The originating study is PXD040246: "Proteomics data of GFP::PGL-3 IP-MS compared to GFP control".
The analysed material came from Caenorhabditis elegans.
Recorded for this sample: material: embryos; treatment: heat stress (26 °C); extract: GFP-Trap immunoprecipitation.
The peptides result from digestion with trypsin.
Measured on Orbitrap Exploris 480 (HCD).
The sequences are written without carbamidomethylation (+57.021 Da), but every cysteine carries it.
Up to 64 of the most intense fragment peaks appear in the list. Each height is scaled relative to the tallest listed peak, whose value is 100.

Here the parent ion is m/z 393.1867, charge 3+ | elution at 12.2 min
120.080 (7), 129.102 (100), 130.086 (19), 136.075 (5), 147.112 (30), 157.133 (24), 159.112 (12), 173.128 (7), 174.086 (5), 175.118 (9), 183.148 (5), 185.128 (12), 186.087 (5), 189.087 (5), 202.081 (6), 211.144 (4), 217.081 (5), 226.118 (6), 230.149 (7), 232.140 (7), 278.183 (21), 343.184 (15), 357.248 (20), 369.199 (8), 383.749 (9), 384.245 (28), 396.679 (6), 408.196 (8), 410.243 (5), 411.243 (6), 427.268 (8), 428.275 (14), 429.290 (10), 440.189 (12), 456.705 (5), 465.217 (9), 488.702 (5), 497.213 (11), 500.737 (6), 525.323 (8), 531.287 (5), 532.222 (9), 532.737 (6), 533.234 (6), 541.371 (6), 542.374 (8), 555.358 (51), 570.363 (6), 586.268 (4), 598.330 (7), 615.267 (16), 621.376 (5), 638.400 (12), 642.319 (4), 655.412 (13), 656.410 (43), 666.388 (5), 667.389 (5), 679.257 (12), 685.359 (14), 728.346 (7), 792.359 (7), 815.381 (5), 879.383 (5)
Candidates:
#1 LANSLM[+15.9949]M[+31.9898]HGR	0.90
Modified residues: oxidation on M6 and dioxidation on M7
Elemental formula: C46H80N16O16S2
Monoisotopic mass: 1176.5380 Da
Intensity explained: 24%
Bonds covered: 9 of 9
Species: Caenorhabditis elegans
Residues whose order the peaks leave open: none
Assignments: a2 (157.13) | y5-64 (615.27) | y7^2+ (440.19) | y5 (679.26) | b2 (185.13) | y8^2+ (497.21) | y1 (175.12) | y4 (532.22) | y8-64^2+ (465.22) | y7-64^2+ (408.20) | y3 (369.20) | y6 (792.36) | y2 (232.14) | y6-64 (728.35) | y6^2+ (396.68) | y9^2+ 13C (533.23) | y9^2+ (532.74) | y8-17^2+ (488.70) | y7-64 (815.38) | y7 (879.38)